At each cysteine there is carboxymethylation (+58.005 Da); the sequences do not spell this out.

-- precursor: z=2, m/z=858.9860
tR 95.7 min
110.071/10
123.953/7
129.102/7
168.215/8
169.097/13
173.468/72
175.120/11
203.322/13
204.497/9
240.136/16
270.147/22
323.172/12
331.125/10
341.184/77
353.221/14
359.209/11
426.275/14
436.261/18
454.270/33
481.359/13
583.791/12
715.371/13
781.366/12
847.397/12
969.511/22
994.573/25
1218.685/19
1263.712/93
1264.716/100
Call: VEKPQLIADPEPKPR - 0.40; else PLKSPQNETLYSVLK - 0.05
More than one sequence is compatible with the scan.
Fragment assignments (top candidate):
* 175.120 = y1
* 436.261 = b4-H2O
* 454.270 = b4
* 994.573 = b9
* 1263.712 = y11
* 1264.716 = y11 isotope

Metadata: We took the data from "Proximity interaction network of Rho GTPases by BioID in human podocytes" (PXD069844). The sample material stems from Homo sapiens. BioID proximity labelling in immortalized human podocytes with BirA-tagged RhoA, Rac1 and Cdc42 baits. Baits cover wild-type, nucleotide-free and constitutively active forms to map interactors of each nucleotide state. Sample details: material: immortalized podocytes, streptavidin pulldown; treatment: BioID bait Rac1; genotype: nucleotide-free mutant. Proteins were digested with trypsin. Spectra from Orbitrap Fusion.